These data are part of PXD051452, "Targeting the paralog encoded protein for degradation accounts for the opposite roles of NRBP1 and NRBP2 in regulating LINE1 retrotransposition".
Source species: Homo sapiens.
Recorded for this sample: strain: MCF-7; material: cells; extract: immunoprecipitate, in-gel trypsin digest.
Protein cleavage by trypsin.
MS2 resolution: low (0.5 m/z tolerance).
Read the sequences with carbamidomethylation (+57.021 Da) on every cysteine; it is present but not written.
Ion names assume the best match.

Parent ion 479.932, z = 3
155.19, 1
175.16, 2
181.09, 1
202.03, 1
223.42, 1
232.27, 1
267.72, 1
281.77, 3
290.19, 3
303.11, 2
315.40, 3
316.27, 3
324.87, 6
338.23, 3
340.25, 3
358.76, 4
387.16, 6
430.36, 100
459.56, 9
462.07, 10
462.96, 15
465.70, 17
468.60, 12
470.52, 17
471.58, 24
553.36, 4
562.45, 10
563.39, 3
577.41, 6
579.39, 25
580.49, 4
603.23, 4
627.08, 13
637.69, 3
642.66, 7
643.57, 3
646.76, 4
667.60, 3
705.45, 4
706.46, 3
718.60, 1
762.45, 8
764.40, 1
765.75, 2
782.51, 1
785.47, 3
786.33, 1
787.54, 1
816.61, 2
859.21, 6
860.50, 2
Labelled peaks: 155.19 is b1; 324.87 is y7++; 340.25 is b3; 430.36 is y10++; 459.56 is b11++; 465.70 is y11++; 562.45 is b6-NH3; 563.39 is b6-NH3 M+1; 577.41 is y6; 579.39 is b6; 580.49 is b6 M+1; 705.45 is y8; 762.45 is y9
Candidates:
#1 (+26)-KGKPAAPGGAGNTGTK, 0.85
#2 another sequence or form, 0.15
Theoretical neutral mass: 1436.7736 Da | Intensity explained: 52% | Bond coverage: 9 of 15 | From protein: Cytoskeleton-associated protein 5 (CKAP5, Q14008) | Position in protein: 557-572 | Species: Homo sapiens